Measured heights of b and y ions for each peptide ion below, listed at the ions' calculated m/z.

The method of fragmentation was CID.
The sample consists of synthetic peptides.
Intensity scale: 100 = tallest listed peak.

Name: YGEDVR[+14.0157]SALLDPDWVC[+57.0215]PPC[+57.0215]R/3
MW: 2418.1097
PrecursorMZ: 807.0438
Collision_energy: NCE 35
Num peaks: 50
265.131 4 y4^2
335.150 1 y2
345.147 7 y5^2
350.135 1 b3
367.677 1 b6^2
394.681 4 y6^2
411.193 2 b7^2
432.202 8 y3
446.712 5 b8^2
465.162 9 b4
487.720 9 y7^2
503.254 8 b9^2
529.255 94 y4
545.234 7 y8^2
559.796 19 b10^2
564.230 8 b5
593.760 91 y9^2
617.309 43 b11^2
651.274 15 y10^2
665.836 10 b12^2
689.286 100 y5
707.816 4 y11^2
723.349 22 b13^2
734.347 16 b6
764.358 14 y12^2
788.354 77 y6
816.389 12 b14^2
821.379 3 b7
843.392 9 y14^2
865.923 94 b15^2
892.416 7 b8
928.451 5 y15^2
945.938 67 b16^2
974.434 17 y7
977.985 6 y16^2
994.465 5 b17^2
1005.500 16 b9
1035.498 11 y17^2
1042.991 3 b18^2
1089.460 8 y8
1100.020 4 y18^2
1118.584 27 b10
1123.006 6 b19^2
1128.530 2 y19^2
1186.513 42 y9
1233.611 68 b11
1301.540 19 y10
1445.691 7 b13
1730.838 3 b15
1890.869 2 b16

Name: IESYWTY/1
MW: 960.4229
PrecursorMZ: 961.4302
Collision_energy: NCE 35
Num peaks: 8
330.166 5 b3
469.208 33 y3
493.229 12 b4
632.271 9 y4
679.309 100 b5
719.304 17 y5
780.356 81 b6
848.346 14 y6

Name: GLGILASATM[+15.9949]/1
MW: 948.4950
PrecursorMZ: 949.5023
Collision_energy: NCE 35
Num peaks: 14
267.101 3 y2
338.138 5 y3
341.218 3 b4
425.170 33 y4
454.302 17 b5
496.207 43 y5
525.340 53 b6
609.291 52 y6
612.372 40 b7
683.409 100 b8
722.375 21 y7
779.397 40 y8
784.456 90 b9
892.481 9 y9

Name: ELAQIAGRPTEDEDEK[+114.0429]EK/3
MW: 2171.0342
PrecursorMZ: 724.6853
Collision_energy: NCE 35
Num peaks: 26
243.134 2 b2
314.171 3 b3
442.230 4 b4
503.720 2 y7^2
518.293 2 y3
519.291 1 b10^2
555.314 6 b5
626.351 5 b6
647.336 4 y4
667.291 14 y10^2
705.847 3 b13^2
745.342 4 y11^2
762.363 4 y5
763.360 2 b14^2
773.853 64 y12^2
809.371 100 y13^2
839.473 4 b8
865.913 100 y14^2
891.405 3 y6
929.943 16 y15^2
948.950 1 b16^2
965.461 16 y16^2
1006.432 3 y7
1013.472 2 b17^2
1135.475 1 y8
1333.575 3 y10

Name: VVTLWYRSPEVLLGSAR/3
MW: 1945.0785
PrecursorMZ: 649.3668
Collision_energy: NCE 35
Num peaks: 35
199.144 5 b2
246.156 2 y2
300.192 6 b3
308.692 2 y6^2
333.188 6 y3
358.227 1 y7^2
390.210 96 y4
413.276 7 b4
459.763 3 b7^2
471.274 11 y9^2
503.294 42 y5
514.790 5 y10^2
551.806 2 b9^2
592.841 13 y11^2
599.355 9 b5
616.378 26 y6
665.861 21 b11^2
674.373 46 y12^2
715.446 6 y7
722.403 63 b12^2
762.419 2 b6
767.412 83 y13^2
778.945 82 b13^2
807.456 9 b14^2
823.954 18 y14^2
844.489 2 y8
850.972 5 b15^2
874.478 100 y15^2
918.520 4 b7
924.012 2 y16^2
941.541 3 y9
1005.552 5 b8
1028.573 2 y10
1231.647 2 b10
1330.715 2 b11

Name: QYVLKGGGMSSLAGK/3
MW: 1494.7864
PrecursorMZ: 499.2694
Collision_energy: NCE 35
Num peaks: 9
275.171 18 y3
281.663 9 y6^2
373.713 18 b7^2
402.224 18 b8^2
432.716 18 y10^2
475.287 18 y5
553.305 100 y12^2
562.320 36 y6
602.840 64 y13^2

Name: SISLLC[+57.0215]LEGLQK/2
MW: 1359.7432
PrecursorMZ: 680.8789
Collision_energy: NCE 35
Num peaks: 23
201.123 5 b2
275.171 9 y2
288.155 7 b3
388.255 9 y3
401.239 7 b4
424.221 2 y7^2
445.277 80 y4
480.763 10 y8^2
514.324 17 b5
537.305 3 y9^2
574.320 38 y5
580.821 47 y10^2
637.363 4 y11^2
687.404 17 y6
787.438 8 b7
847.434 100 y7
916.481 20 b8
960.518 44 y8
973.502 5 b9
1073.602 11 y9
1086.586 8 b10
1160.634 32 y10
1214.645 13 b11